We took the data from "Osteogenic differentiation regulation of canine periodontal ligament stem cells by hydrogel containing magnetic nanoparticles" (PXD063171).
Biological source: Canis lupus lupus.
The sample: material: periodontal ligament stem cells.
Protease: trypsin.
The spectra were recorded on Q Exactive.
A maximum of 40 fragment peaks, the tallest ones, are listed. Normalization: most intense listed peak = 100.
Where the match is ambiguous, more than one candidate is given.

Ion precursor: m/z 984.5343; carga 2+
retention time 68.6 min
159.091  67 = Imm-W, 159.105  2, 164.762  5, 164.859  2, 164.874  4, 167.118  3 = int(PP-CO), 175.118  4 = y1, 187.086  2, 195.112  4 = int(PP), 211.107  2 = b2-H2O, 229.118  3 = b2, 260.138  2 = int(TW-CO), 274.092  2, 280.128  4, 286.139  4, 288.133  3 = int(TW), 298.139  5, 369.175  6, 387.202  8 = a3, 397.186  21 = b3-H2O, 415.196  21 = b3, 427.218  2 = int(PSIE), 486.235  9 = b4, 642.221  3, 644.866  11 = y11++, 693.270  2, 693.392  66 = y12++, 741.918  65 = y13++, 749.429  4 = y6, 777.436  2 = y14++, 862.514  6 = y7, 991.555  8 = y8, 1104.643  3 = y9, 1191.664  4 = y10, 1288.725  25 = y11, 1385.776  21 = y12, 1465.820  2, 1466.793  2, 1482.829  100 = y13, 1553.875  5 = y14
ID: [Formyl]-VTWAPPPSIELTNFLVR (80%); VT[Formyl]WAPPPSIELTNFLVR (5%)
Positional isomers that this scan does not fully resolve.
Observed mass: 1967.054 Da